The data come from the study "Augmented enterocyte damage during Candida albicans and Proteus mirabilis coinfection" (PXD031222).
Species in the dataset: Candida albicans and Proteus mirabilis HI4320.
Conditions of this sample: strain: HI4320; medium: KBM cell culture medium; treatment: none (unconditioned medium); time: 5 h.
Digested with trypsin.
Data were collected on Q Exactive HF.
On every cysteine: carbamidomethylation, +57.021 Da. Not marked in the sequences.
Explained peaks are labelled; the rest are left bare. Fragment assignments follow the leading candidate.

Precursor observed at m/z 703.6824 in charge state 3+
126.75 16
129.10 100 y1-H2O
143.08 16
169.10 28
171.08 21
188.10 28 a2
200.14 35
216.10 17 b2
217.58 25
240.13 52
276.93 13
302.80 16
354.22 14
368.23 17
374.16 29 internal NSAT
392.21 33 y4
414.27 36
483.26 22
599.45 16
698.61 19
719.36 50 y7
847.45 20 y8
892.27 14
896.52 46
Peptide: NTSTEKENSATVKPTETGSK (confidence 60%); anything else (confidence 40%)